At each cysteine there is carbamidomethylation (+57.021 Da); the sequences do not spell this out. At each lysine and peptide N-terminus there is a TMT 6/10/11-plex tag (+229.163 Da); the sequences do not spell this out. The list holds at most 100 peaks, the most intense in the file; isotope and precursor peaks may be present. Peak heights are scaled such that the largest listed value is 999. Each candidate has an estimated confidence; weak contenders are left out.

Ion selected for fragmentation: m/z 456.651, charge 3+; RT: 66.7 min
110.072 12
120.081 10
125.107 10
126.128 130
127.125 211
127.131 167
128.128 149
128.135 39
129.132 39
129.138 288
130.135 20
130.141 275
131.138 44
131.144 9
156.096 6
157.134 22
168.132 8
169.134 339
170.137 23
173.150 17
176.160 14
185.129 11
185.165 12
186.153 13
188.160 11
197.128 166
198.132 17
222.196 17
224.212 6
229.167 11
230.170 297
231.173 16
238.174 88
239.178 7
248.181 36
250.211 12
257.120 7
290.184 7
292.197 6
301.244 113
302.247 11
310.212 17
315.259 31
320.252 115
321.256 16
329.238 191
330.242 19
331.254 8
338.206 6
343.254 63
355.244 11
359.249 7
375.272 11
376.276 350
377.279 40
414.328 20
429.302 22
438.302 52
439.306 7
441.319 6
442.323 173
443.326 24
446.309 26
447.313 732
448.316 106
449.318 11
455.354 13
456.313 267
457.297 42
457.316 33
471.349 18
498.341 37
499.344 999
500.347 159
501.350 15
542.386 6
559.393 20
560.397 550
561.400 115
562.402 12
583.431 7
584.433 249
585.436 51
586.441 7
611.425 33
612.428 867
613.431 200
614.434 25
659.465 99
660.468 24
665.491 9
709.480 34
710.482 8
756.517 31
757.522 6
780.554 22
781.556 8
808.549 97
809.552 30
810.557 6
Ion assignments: y1 (376.276), y2 (447.313), y3 (560.397), y4 (659.465), y5 (756.517), b1 (329.238), b2 (442.323), b3 (499.344), b4 (612.428), b5 (709.480), b6 (808.549), y1-NH3 (359.249), y2-H2O (429.302), y3-H2O (542.386), a1 (301.244), a2 (414.328), a3 (471.349), a4 (584.433), a6 (780.554), internal-IA-CO (157.134), internal-PV-CO (169.134), internal-IA (185.129), internal-PV (197.128), internal-IPV (310.212), whole tag (230.170), reporter ion (126.128), reporter ion (127.125), reporter ion (127.131), reporter ion (128.128), reporter ion (128.135), reporter ion (129.132), reporter ion (129.138), reporter ion (130.135), reporter ion (130.141), reporter ion (131.138), reporter ion (131.144), internal-PV-CO 13C (170.137), internal-PV 13C (198.132), whole tag 13C (231.173), a1 13C (302.247), b1 13C (330.242), y1 13C (377.279), b2 13C (443.326), y2 13C (448.316), y2 13C2 (449.318), b3 13C (500.347), b3 13C2 (501.350), y3 13C (561.400), y3 13C2 (562.402), a4 13C (585.436), a4 13C2 (586.441), b4 13C (613.431), b4 13C2 (614.434), y4 13C (660.468), b5 13C (710.482), y5 13C (757.522), a6 13C (781.556), b6 13C (809.552), b6 13C2 (810.557)
Putative peptide: VLGIPVIAK
ID confidence: confident, 99%
Mods: only the fixed ones | Calculated monoisotopic mass: 1366.9318 Da | Bond coverage: 8 of 8 | From protein: Titin (Ttn, A2ASS6) | Location: 26087-26095 | Organism: Mus musculus | Measured neutral mass: 1366.931 Da

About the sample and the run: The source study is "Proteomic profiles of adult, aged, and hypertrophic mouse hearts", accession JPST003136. The sample was obtained from Mus musculus. Sample details: strain: C57BL/6J; material: heart left ventricle. Proteolytic enzyme: trypsin. Setup: Q Exactive, HCD.